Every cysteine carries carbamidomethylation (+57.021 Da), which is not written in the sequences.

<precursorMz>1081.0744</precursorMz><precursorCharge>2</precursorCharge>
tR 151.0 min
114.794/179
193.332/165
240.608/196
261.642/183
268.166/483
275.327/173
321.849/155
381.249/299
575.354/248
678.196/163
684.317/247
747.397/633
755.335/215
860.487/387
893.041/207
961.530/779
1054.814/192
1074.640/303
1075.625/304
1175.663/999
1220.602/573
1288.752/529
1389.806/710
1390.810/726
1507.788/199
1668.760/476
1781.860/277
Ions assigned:
- 575.354: y5
- 747.397: y7
- 860.487: y8
- 961.530: y9
- 1175.663: y11
- 1288.752: y12
- 1389.806: y13
- 755.335: b7-NH3
- 1390.810: y13 isotope
Suggested sequence: EVSDNNLTLTLTLGDIVSTR [0.90]
PTMs: none
Chemical formula: C91H157N25O35
Calculated monoisotopic mass: 2160.1274 Da
Share of listed intensity explained: 52%
Cleavages seen: 7 of 19
Source protein: Fatty acid-binding protein 3, muscle and heart (fabp3, Q8UVG7)
Protein positions: 108-127
Taxon: Danio rerio
Neutral mass: 2160.134 Da

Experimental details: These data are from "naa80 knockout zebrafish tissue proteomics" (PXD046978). The biological source of the sample is Danio rerio. Zebrafish carrying CRISPR knockout alleles of naa80, the actin N-terminal acetyltransferase, were used to test whether Naa80 acetylates actins in vivo. Skeletal muscle, heart and gut from wild-type, heterozygous and homozygous (two allele) adult fish were analysed by shotgun proteomics to read actin N-terminal acetylation status. Experimental condition: material: gut; genotype: wild type. Digestion of the proteins employed trypsin. Recorded with HCD fragmentation (instrument: Orbitrap Exploris 480).